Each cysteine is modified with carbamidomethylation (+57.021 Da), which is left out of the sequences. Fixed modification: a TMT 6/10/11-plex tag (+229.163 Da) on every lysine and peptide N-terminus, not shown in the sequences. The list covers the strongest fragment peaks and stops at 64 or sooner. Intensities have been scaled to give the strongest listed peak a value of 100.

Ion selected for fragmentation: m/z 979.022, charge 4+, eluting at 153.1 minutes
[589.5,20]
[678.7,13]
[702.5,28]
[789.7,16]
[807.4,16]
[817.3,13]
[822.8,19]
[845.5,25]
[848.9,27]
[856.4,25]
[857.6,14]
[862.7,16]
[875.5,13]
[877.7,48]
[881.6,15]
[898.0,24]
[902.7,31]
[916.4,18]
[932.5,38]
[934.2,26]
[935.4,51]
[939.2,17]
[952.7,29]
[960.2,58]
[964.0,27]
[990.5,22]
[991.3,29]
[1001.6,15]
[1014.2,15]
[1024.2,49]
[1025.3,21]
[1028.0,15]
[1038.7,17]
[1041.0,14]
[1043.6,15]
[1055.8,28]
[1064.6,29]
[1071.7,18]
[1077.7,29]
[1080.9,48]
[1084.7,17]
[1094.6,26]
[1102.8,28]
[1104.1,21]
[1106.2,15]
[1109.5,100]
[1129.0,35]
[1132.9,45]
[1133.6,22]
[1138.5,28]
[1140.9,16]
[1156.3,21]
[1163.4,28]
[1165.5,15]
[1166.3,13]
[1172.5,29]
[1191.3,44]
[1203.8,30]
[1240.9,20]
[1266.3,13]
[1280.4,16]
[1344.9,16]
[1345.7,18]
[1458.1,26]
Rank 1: LPANYLAQEDYAAHFLLGLIDDLQHCLVNK
Confidence: 99%
Molecular formula: C173[13C]8H280N42[15N]2O50S
Monoisotopic mass: 3912.0650 Da
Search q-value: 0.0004
Source protein: Nucleotidyltransferase MB21D2 (MB21D2, Q8IYB1)
Marked peaks:
- 589.5: y3
- 702.5: y4
- 862.7: y5
- 1240.9: y8
- 877.7: y13++
- 934.2: y14++
- 990.5: y15++
- 1064.6: y16++
- 1132.9: y17++
- 1203.8: y19++
- 1191.3: y29+++
- 1344.9: b10
- 1024.2: b16++
- 1080.9: b17++
- 1165.5: b19++
- 1458.1: b24++
- 845.5: y5-NH3
- 1109.5: b18++ or y7-H2O

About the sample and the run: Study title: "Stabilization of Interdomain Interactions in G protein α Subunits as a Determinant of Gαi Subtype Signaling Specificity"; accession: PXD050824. The biological material was derived from Homo sapiens. Proximity-labeling proteomics compared the interaction partners of the closely related G protein subunits Gαi1 and Gαi2 to explain why Gαi1 engages targets such as PDZ-RhoGEF more strongly. Labeled proteins were digested on bead, multiplexed with TMT 11-plex and fractionated, so each run mixes all conditions. Protease for the digest: trypsin. Spectra were recorded on Orbitrap Fusion using CID fragmentation. MS2 resolution: low (0.5 m/z tolerance).